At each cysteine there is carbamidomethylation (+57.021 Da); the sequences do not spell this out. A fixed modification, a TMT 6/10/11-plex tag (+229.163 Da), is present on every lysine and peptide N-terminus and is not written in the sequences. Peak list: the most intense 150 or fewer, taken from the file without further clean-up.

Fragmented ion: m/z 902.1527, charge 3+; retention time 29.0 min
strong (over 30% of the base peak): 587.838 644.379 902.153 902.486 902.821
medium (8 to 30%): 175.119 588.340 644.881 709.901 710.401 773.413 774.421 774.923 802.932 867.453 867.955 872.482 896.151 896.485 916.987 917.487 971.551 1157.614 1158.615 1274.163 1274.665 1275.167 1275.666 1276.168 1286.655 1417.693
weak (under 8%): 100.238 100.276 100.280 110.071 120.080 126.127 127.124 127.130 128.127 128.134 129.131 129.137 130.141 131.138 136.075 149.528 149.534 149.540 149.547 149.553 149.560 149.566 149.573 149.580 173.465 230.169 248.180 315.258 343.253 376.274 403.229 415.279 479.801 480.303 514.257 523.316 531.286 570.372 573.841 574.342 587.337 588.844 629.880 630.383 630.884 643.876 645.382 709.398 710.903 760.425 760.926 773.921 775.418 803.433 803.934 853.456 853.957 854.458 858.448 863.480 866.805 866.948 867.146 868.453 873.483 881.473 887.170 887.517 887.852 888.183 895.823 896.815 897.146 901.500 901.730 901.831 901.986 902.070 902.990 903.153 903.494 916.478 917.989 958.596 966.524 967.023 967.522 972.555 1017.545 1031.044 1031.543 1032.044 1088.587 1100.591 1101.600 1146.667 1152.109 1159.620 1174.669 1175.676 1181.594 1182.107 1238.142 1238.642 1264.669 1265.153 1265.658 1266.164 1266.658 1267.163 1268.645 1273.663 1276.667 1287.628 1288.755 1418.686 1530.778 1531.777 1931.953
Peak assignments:
902.486: precursor 3+ iso1
902.153: precursor 3+
902.821: precursor 3+ iso2
587.838: b6 2+
867.453: b11 2+
774.421: b9 2+
1157.614: y10
867.955: b11 2+ iso1
709.901: b8 2+
872.482: y7
1286.655: y11
588.340: b6 2+ iso1
774.923: b9 2+ iso1
916.987: b12 2+
175.119: y1
896.485: precursor-H2O 3+ iso1
971.551: y8
710.401: b8 2+ iso1
896.151: precursor-H2O 3+
773.413: y6
917.487: b12 2+ iso1
802.932: b10 2+
1417.693: y12
1158.615: y10 iso1
1031.543: b14 2+ iso1
230.169: tag ion
479.801: b4 2+
966.524: b13 2+
127.130: reporter ion
129.137: reporter ion
1174.669: b6
1031.044: b14 2+
126.127: reporter ion
1418.686: y12 iso1
127.124: reporter ion
1100.591: y9
128.134: reporter ion
803.433: b10 2+ iso1
128.127: reporter ion
896.815: precursor-H2O 3+ iso2
130.141: reporter ion
129.131: reporter ion
131.138: reporter ion
967.023: b13 2+ iso1
873.483: y7 iso1
972.555: y8 iso1
531.286: y4
868.453: b11 2+ iso2
523.316: b5 2+
415.279: b3 2+
903.153: precursor 3+ iso3
1181.594: y18 2+
1175.676: b6 iso1
775.418: b9 2+ iso2
1530.778: y13
1101.600: y9 iso1
343.253: b1
858.448: b11-H2O 2+
917.989: b12 2+ iso2
803.934: b10 2+ iso2
480.303: b4 2+ iso1
514.257: y4-NH3
1268.645: y11-H2O
1531.777: y13 iso1
897.146: precursor-H2O 3+ iso3
588.844: b6 2+ iso2
1032.044: b14 2+ iso2
1146.667: a6
967.522: b13 2+ iso2
710.903: b8 2+ iso2
1159.620: y10 iso2
403.229: y3
315.258: a1
958.596: b4
Top hit: IKEESEIMEGEVVEIQIDR (confidence 99%)
Bond coverage: 16 of 18
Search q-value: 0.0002
Protein: RuvB-like helicase (CTHT_0006170, G0RYC2)
Location: 131-149
Organism: Chaetomium thermophilum

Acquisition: Organism(s): Thermochaetoides thermophila. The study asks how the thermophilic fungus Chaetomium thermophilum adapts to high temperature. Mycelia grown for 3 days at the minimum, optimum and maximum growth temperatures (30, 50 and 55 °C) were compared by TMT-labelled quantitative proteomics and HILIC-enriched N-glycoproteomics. Experimental condition: strain: CGMCC 3.17990; material: mycelium; medium: CCM medium; time: 3 days growth; temperature: 30, 50 and 55 °C mixed in one TMT set; fraction: 3. Proteolysis was carried out with trypsin. Mass spectrometer: Q Exactive Plus. Fragmentation method: HCD.